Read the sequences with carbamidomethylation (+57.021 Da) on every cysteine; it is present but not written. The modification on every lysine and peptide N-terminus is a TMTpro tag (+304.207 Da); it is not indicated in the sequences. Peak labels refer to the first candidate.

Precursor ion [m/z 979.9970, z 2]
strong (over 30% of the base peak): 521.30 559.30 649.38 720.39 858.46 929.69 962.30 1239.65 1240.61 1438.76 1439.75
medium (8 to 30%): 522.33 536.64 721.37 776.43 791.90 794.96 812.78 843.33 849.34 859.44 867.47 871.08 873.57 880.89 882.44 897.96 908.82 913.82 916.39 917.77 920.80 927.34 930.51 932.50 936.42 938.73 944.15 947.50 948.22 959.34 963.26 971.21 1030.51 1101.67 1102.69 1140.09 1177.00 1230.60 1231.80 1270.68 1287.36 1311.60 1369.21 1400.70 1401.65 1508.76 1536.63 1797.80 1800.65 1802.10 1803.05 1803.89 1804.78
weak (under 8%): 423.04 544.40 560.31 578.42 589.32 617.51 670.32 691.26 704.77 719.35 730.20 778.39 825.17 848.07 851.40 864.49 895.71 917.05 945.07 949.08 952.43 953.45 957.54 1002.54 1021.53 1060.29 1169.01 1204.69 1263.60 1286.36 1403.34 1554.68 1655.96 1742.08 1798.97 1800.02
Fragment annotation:
- 559.30: y7
- 858.46: y10 +PSD
- 929.69: y11 +A
- 1239.65: y14 +PNV
- 1438.76: y17 +GAA
- 521.30: b2 +TD
- 578.42: b3 +G
- 649.38: b4 +A
- 720.39: b5 +A
- 1030.51: b8 +PNV
- 1101.67: b9 +A
- 1400.70: b12 +PSD
- 1002.54: a8
- 971.21: parent-H2O²⁺
- 522.33: b2+i
- 721.37: b5+i
- 859.44: y10+i
- 930.51: y11+i
- 1102.69: b9+i
- 1240.61: y14+i
- 1401.65: b12+i
- 1439.75: y17+i
Sequence: TDGAAPNVAPSDVGGGGGR - 90%
Mods: only the fixed ones | Formula: C74[13C]7H132N24[15N]2O30 | Monoisotopic mass: 1957.9778 Da | Precursor mass error: +0.8 ppm | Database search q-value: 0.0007 | Protein match: Contactin-1 (CNTN1, Q12860) | Residues: 701-719 | Measured neutral mass: 1957.979 Da

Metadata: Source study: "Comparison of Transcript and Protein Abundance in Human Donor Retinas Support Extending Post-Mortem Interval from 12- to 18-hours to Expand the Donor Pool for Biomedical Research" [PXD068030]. The sample derives from Homo sapiens. Recorded for this sample: material: retina (macular punch inferior to fovea); mixed in multiplex: post-mortem interval 12 h and 18 h, 7 donors; fraction: high pH fraction 17% acetonitrile. Protein digestion was performed with trypsin. Fragment spectra were generated by CID and measured on Orbitrap Eclipse. Fragment m/z values are accurate only to about 0.5.